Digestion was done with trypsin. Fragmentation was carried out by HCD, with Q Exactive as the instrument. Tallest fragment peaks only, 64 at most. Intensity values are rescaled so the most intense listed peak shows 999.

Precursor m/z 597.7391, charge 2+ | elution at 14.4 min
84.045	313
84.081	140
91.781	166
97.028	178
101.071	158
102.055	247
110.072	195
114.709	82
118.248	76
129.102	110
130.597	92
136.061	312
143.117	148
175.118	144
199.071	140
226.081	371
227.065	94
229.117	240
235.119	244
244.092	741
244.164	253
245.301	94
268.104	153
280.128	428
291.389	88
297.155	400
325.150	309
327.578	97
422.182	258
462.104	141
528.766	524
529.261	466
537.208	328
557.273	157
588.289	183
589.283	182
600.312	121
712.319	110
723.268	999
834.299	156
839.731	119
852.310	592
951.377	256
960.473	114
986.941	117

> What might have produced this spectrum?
{"ENVEGEDC[+57.0215]SR": "firm"}

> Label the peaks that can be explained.
84.045  Imm-E-H2O
102.055  a1
175.118  y1
226.081  b2-H2O
227.065  b2-NH3
229.117  internal VE
244.092  b2
325.150  b3-H2O
422.182  y3
537.208  y4
723.268  y6
834.299  y7-H2O
852.310  y7
951.377  y8

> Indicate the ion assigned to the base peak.
The peak at m/z 723.268 comes from y6, that is, the last 6 residues (GEDCSR), charge 1+.